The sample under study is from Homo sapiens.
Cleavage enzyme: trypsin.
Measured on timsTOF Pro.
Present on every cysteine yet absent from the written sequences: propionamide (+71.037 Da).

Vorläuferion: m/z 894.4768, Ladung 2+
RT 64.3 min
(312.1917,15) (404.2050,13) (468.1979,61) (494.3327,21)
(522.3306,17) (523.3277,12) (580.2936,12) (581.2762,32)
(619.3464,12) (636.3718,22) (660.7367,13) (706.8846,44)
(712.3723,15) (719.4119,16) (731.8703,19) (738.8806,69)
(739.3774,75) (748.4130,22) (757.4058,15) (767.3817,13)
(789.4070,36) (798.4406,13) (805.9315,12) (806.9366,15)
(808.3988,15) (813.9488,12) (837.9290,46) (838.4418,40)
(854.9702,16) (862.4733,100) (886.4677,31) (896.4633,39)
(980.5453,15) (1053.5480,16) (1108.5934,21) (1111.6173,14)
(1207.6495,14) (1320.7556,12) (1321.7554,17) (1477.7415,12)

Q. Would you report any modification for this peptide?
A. Yes, the peptide is modified: oxidation on M15.

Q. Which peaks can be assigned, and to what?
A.
m/z 312.1917: b3
m/z 468.1979: y3
m/z 494.3327: a5
m/z 522.3306: b5
m/z 581.2762: y4
m/z 619.3464: b6-17
m/z 636.3718: b6
m/z 706.8846: y13-64^2+
m/z 719.4119: b7-18
m/z 738.8806: y13^2+
m/z 739.3774: y13^2+ isotope
m/z 757.4058: y14-64^2+
m/z 789.4070: y14^2+
m/z 805.9315: y15-64^2+
m/z 808.3988: y6
m/z 837.9290: y15^2+
m/z 862.4733: parent-64^2+
m/z 980.5453: b10
m/z 1108.5934: b11
m/z 1207.6495: b12
m/z 1320.7556: b13
m/z 1321.7554: b13 isotope

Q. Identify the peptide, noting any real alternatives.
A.
1. IPTPLNTSGVQVICM[+15.9949]K: 99%

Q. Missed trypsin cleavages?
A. No site was missed.

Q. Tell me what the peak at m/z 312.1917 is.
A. The peak at m/z 312.1917 comes from b3, that is, the first 3 residues (IPT), charge 1+.

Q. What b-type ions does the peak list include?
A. b3, b5, b6, b10, b11, b12 and b13.